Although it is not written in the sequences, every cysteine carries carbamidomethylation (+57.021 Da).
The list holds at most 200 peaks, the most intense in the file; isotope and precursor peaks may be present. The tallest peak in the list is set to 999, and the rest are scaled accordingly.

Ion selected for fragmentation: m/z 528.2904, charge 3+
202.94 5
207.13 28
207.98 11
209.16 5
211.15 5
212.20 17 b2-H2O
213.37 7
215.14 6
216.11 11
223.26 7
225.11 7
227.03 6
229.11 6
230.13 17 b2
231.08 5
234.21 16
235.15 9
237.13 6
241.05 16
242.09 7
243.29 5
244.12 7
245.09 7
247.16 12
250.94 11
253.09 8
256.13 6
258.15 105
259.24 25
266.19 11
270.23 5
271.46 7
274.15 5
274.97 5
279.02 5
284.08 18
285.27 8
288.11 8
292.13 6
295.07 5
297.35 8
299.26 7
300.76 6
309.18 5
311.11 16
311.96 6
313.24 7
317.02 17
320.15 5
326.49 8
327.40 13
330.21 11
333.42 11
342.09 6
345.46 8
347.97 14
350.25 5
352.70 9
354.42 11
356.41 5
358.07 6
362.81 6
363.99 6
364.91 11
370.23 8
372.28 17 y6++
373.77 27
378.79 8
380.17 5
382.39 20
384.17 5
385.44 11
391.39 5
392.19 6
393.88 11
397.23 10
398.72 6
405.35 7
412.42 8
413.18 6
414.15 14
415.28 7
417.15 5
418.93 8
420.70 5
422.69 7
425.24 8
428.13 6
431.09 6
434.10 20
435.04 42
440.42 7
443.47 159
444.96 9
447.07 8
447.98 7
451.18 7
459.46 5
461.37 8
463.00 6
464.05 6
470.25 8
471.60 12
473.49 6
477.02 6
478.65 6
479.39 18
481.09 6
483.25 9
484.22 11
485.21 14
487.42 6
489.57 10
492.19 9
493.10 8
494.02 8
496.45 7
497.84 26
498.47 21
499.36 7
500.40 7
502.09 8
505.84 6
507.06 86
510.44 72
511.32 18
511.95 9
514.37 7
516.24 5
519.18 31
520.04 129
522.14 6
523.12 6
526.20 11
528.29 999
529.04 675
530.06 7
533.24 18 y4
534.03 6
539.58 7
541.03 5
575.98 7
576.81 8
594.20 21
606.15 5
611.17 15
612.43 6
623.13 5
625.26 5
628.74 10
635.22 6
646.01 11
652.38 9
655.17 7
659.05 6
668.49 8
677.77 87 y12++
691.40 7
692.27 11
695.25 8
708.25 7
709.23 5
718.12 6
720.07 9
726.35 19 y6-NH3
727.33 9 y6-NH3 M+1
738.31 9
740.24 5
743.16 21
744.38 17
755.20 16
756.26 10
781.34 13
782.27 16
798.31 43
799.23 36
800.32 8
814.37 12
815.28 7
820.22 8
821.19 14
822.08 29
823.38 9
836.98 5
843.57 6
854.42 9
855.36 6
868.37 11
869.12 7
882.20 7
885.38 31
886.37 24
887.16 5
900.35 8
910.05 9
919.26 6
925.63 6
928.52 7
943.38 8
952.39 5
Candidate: TKPAKNEAPLQTER
How sure: 0.99
Modified residues: none
Theoretical neutral mass: 1581.8475 Da
Precursor mass error: +1.2 ppm
Matched intensity: 4%
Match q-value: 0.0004
From protein: Polyketide synthase PksR (pksR, O31784)
Precursor neutral mass: 1581.849 Da
Order not fixed by the main ion series: T1-K2, P3-A8, P9-L10, Q11-R14

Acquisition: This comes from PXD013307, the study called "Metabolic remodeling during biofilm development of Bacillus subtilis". Material from Bacillus subtilis subsp. subtilis NCIB 3610 = ATCC 6051 = DSM 10 was analysed. The sample: strain: NCIB 3610; material: pellicle biofilm cells; time: 32 h. Protease for the digest: trypsin. Fragmentation technique: HCD. Low-resolution MS/MS; allow 0.5 m/z on fragment masses.